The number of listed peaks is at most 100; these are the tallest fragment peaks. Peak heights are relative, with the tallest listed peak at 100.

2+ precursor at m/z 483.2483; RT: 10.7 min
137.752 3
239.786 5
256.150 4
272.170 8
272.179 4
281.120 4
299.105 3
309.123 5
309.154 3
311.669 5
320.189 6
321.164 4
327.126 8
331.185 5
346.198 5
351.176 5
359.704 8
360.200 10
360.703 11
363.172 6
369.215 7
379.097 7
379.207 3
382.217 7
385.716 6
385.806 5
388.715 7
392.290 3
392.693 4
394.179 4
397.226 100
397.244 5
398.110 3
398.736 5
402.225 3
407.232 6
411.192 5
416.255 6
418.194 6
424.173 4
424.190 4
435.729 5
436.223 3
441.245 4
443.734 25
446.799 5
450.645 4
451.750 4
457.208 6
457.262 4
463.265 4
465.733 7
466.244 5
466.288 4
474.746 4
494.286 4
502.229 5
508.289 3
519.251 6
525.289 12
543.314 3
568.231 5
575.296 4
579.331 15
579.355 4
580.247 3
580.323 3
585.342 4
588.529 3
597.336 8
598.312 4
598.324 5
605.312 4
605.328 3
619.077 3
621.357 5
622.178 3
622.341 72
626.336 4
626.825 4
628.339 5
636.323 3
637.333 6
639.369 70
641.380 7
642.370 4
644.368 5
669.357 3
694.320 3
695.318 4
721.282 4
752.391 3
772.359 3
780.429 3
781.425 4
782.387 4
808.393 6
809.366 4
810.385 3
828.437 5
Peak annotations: none
Best match: no confident match
Observed mass: 964.482 Da

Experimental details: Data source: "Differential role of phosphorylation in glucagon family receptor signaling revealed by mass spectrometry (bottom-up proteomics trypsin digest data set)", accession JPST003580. The origin of the sample is Homo sapiens. Conditions of this sample: strain: FreeStyle 293-F; material: cells; treatment: glucagon (1-29); dose: 1 µM; time: 10 min. The digest was prepared with trypsin.